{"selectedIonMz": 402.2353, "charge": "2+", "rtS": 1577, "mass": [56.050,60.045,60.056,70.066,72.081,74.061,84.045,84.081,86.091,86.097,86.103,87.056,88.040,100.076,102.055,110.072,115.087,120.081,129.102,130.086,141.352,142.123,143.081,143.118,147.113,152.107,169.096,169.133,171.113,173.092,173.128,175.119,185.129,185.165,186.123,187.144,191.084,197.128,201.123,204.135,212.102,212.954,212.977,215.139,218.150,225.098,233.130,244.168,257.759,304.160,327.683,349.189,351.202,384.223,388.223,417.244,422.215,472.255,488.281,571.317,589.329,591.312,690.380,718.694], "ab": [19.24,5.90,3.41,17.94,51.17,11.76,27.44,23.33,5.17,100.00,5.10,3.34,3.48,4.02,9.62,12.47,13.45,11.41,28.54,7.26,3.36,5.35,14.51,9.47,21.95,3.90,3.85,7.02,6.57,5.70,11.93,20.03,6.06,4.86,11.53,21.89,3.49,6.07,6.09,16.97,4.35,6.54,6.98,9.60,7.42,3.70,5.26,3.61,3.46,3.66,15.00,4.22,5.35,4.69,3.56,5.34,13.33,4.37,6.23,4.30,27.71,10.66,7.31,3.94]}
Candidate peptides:
- LTTALER (confidence 95%)
Mods: none; Formula: C34H62N10O12; Precursor mass error: +1.5 ppm; Explained intensity: 36%; Bonds covered: 6 of 6
Annotated peaks: 74.061 (imm(T)), 84.045 (imm(E-H2O)), 86.097 (imm(L/I)), 102.055 (imm(E)), 175.119 (y1), 187.144 (a2), 197.128 (b2-H2O), 215.139 (b2), 304.160 (y2), 417.244 (y3), 488.281 (y4), 571.317 (y5-H2O), 589.329 (y5), 690.380 (y6)

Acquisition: Source organism: Bos taurus. Experimental condition: strain: German Holstein; material: kidney cortex and medulla; medium: total mixed ration, 15% crude protein. Digestion of the proteins employed trypsin. These spectra were measured on Q Exactive HF.